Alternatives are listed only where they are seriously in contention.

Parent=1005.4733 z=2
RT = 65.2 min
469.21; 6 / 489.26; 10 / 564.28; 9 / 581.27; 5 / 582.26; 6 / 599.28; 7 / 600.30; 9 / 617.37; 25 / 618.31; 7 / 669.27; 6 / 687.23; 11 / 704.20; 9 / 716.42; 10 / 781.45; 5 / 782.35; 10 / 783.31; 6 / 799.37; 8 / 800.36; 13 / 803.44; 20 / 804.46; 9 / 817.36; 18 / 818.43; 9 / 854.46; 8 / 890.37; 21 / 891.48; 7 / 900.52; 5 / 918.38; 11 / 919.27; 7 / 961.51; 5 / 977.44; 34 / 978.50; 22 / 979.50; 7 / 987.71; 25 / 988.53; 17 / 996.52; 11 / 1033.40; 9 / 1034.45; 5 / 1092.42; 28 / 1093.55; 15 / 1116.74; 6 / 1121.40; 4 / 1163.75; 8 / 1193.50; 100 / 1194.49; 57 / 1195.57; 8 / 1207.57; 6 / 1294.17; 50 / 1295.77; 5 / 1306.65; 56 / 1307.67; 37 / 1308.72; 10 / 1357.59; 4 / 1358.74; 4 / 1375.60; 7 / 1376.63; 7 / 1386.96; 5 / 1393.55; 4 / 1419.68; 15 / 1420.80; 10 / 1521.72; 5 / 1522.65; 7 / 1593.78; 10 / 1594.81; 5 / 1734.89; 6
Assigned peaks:
489.26: y4
599.28: y5-H2O
600.30: y5-NH3
617.37: y5
618.31: y5 13C
687.23: b7-NH3
704.20: b7
716.42: y6
799.37: b8-H2O
800.36: b8-NH3
803.44: y7
804.46: y7 13C
817.36: b8
818.43: b8 13C
854.46: y15(2+)
890.37: y8
891.48: y8 13C
900.52: b9-H2O
918.38: b9
919.27: b9 13C
977.44: y9
978.50: y9 13C
996.52: parent-H2O(2+)
1033.40: b10
1034.45: b10 13C
1092.42: y10
1093.55: y10 13C
1193.50: y11
1194.49: y11 13C
1207.57: b12
1306.65: y12
1307.67: y12 13C
1375.60: b14-H2O
1376.63: b14-NH3
1393.55: b14
1419.68: y13
1420.80: y13 13C
1521.72: b15
1593.78: y14
1594.81: y14 13C
1734.89: b17
Proposed peptides: {"SSGANC[+71.0371]IITDSSSVQNVEK": "70%"}
Measured neutral mass: 2008.932 Da

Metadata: The sample is from Magallana gigas. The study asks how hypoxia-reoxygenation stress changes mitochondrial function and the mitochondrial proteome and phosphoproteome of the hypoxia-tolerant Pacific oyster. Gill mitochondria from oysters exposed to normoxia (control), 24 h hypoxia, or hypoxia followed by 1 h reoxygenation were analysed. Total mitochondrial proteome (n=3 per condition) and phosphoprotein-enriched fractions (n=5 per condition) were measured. Sample details: material: gill mitochondria; extract: phosphoprotein-enriched mitochondrial proteins. Digestion of the proteins employed trypsin. Note that fragmentation was by CID. The fragment scans are low resolution (about ±0.5 m/z).